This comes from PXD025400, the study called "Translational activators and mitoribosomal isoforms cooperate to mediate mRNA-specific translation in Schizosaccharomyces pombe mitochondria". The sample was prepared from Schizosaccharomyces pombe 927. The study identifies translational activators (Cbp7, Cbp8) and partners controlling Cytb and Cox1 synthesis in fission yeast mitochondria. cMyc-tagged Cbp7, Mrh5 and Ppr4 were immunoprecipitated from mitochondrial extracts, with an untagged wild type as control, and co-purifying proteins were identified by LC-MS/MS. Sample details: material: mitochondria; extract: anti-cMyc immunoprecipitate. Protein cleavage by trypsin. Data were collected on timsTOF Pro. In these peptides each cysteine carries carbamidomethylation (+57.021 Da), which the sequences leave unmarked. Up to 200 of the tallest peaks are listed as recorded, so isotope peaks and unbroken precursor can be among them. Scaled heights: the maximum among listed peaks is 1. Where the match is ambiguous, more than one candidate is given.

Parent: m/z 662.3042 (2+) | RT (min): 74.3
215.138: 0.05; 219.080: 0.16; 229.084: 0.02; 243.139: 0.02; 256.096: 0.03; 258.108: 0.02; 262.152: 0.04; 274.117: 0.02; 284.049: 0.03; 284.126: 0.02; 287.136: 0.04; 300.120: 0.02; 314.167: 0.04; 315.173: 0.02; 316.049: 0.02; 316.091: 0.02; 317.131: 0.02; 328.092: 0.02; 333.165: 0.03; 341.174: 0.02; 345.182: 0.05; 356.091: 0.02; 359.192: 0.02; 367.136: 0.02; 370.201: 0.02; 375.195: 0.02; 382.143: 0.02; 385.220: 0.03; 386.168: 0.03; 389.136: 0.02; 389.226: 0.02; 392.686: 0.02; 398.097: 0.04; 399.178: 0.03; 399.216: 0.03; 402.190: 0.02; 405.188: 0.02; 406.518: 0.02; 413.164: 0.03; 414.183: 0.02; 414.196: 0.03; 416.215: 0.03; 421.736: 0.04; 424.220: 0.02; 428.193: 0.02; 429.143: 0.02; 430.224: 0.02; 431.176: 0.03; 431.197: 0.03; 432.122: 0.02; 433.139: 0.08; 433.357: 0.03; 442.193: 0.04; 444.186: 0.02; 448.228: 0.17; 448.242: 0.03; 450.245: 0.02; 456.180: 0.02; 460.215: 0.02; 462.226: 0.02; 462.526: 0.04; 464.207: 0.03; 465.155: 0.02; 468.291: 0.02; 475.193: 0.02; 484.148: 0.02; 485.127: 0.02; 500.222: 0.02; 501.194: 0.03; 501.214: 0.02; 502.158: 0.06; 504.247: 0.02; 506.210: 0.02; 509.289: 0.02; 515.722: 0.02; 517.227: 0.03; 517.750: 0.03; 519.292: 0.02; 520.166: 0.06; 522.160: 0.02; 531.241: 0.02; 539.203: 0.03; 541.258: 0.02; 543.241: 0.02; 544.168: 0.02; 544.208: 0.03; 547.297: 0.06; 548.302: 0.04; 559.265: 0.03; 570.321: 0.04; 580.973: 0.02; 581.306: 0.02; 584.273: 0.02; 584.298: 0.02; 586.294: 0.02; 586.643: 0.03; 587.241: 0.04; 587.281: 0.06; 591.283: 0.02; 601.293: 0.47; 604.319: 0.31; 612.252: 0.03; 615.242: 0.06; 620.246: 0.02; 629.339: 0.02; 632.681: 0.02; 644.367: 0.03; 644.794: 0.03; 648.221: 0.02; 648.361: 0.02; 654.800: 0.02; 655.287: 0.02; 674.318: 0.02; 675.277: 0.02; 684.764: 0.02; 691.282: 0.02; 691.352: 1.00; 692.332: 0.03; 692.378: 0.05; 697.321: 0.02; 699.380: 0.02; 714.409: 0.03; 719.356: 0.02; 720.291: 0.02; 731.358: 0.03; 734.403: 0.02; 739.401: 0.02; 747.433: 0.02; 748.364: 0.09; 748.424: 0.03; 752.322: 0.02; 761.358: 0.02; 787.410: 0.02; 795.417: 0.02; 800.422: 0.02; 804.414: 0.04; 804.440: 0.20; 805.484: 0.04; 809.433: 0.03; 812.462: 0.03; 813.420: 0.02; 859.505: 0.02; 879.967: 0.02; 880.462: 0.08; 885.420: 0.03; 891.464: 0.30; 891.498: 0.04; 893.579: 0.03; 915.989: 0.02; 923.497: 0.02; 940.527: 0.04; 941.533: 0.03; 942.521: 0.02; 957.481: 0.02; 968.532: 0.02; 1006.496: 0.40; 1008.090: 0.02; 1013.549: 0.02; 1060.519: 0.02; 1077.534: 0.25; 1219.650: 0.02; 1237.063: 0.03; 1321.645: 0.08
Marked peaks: a2 at 219.080 | y2 at 262.152 | internal WS at 274.117 | y3-H2O at 430.224 | y3-NH3 at 431.197 | b4 at 433.139 | y3 at 448.228 | b5-H2O at 502.158 | b5 at 520.166 | y4 at 547.297 | y4 isotope at 548.302 | y5 at 604.319 | b6-H2O at 615.242 | y6-NH3 at 674.318 | y6 at 691.352 | b7 at 720.291 | y7-NH3 at 787.410 | y7 at 804.440 | y8 at 891.464 | y9 at 1006.496 | y10-NH3 at 1060.519 | y10 at 1077.534
Candidate: DMADSISGVWSR (confident, 99%)
PTMs: none
Chemical formula: C55H86N16O20S
Monoisotopic mass: 1322.5925 Da
Error: +1.0 ppm
Bond coverage: 9 of 11
Protein match: Mitochondrial import inner membrane translocase subunit tim44 (tim44, O60084)
Organism: Schizosaccharomyces pombe
Precursor neutral mass: 1322.594 Da
Residues the ladder does not order: D1-M2, S11-R12